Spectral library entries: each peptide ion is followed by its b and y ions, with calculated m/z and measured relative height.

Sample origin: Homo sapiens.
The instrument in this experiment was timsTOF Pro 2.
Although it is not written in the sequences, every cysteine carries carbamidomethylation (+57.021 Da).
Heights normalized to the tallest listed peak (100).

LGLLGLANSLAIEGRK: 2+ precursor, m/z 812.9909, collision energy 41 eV
284.197	100	b3
360.235	13	y3
397.281	37	b4
454.302	47	b5
489.278	44	y4
567.386	45	b6
602.362	33	y5
638.424	37	b7
673.399	22	y6
786.483	11	y7
839.499	65	b9
873.515	25	y8
987.558	51	y9
1058.595	43	y10
1171.679	39	y11
1228.701	49	y12
1341.785	24	y13

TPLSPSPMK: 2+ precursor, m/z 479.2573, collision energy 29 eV
375.206	43	y3
462.238	47	y4
559.291	81	y5
583.309	32	b6
646.323	100	y6
759.407	9	y7

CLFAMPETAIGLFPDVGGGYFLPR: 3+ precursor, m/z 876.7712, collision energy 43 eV
272.172	82	y2
385.256	43	y3
421.190	65	b3
492.228	92	b4
532.324	13	y4
589.304	94	y11^2
623.268	75	b5
662.838	27	y12^2
695.388	19	y5
752.409	40	y6
809.430	30	y7
849.363	8	b7
866.452	43	y8
965.520	29	y9
1021.448	38	b9
1080.547	39	y10
1134.532	36	b10
1177.600	100	y11
1191.554	28	b11
1304.638	18	b12
1324.668	8	y12
1437.753	10	y13
1494.774	8	y14
1607.858	19	y15

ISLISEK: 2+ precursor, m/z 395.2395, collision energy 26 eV
276.155	23	y2
314.207	66	b3
363.187	56	y3
476.271	94	y4
589.356	100	y5
676.388	94	y6

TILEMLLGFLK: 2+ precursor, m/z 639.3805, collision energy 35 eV
215.139	100	b2
464.287	51	y4
577.371	36	y5
690.455	62	y6
821.495	32	y7
950.538	9	y8
1063.622	9	y9

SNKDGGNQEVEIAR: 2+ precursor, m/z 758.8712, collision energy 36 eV
330.177	62	b3
359.240	30	y3
445.204	62	b4
488.283	13	y4
502.226	29	b5
559.247	57	b6
587.351	70	y5
673.290	56	b7
716.394	33	y6
844.452	57	y7
930.391	37	b9
1015.517	46	y9
1072.538	61	y10
1158.502	46	b11
1187.565	100	y11

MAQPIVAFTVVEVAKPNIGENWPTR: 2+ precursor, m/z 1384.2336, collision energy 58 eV
559.299	75	y4
972.490	69	y8
1183.585	64	y10
1311.680	33	y11
1382.718	31	y12
1385.750	100	b13
1481.786	64	y13

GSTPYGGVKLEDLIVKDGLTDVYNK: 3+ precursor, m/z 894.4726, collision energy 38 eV
424.219	74	y3
523.287	20	y4
576.798	71	y10^2
626.333	55	y11^2
659.338	41	b13^2
682.875	35	y12^2
739.362	48	y6
765.414	60	b15^2
829.462	9	b16^2
852.446	41	y7
886.975	100	b17^2
909.468	48	y8
915.486	10	b18^2
982.041	74	y17^2
1022.552	25	b20^2
1024.495	10	y9
1031.575	9	y18^2
1060.086	34	y19^2
1080.065	39	b21^2
1088.597	48	y20^2
1089.557	41	b11
1129.599	9	b22^2
1152.589	24	y10
1170.128	9	y21^2
1204.584	25	b12
1211.131	36	b23^2
1218.655	44	y22^2
1251.658	17	y11
1269.178	21	y23^2
1317.668	23	b13
1477.826	9	y13

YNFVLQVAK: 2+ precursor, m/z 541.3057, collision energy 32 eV
278.114	22	b2
317.218	61	y3
425.182	32	b3
445.277	100	y4
524.250	7	b4
558.361	69	y5
637.334	53	b5
657.429	44	y6
804.498	32	y7
918.541	31	y8

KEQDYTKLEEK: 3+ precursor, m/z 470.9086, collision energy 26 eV
276.155	100	y2
386.203	79	b3
405.198	61	y3
447.222	88	b7^2
501.230	43	b4
503.764	20	b8^2
518.282	66	y4
568.285	41	b9^2
577.290	100	y9^2
632.806	39	b10^2
646.377	39	y5
664.294	62	b5
747.425	64	y6
910.488	38	y7

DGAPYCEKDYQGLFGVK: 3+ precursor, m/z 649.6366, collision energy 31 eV
244.093	16	b3
246.181	75	y2
450.271	44	y4
456.253	19	y8^2
563.355	100	y5
577.814	73	y10^2
620.377	73	y6
642.335	77	y11^2
664.267	69	b11^2
722.350	34	y12^2
748.435	47	y7
793.282	45	b7
803.882	20	y13^2
852.409	86	y14^2
887.927	38	y15^2
911.499	53	y8
1026.526	56	y9
1154.620	19	y10
1443.694	47	y12
1606.757	22	y13